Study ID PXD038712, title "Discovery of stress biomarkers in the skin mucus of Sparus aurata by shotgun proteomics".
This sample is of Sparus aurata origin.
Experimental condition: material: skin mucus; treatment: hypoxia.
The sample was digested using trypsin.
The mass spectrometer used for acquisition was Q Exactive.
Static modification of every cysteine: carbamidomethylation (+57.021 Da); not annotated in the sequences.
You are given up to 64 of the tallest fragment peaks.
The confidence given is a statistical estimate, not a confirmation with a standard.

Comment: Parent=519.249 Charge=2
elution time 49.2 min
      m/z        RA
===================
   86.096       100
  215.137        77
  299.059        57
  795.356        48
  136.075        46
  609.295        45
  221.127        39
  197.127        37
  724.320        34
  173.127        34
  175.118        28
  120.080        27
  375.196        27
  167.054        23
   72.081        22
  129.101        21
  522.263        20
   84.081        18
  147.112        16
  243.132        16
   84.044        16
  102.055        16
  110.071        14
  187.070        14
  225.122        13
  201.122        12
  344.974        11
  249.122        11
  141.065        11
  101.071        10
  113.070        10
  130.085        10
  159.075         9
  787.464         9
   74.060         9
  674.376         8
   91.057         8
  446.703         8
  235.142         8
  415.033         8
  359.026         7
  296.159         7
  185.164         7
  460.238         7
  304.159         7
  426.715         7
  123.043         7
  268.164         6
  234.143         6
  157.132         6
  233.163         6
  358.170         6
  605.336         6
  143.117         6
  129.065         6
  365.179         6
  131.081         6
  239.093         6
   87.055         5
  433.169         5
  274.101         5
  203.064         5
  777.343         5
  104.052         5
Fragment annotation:
86.10 → Imm-L/I
215.14 → a2
795.36 → y7
609.30 → y5
724.32 → y6
175.12 → y1
120.08 → Imm-F
375.20 → y3
522.26 → y4
243.13 → b2
84.04 → Imm-E-H2O
102.06 → a1
187.07 → int. AD
225.12 → b2-H2O
159.08 → int. AD-CO
296.16 → b3-H2O
304.16 → y2
358.17 → y3-NH3
274.10 → int. ADS
203.06 → int. DS
777.34 → y7-H2O
Best match: ELADSFAER
Match confidence: high, 99%
Other candidates: none found
PTMs: none
Formula: C44H68N12O17
Theoretical neutral mass: 1036.4825 Da
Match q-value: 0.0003
Observed mass: 1036.483 Da
Stretches of unproven order: E1-L2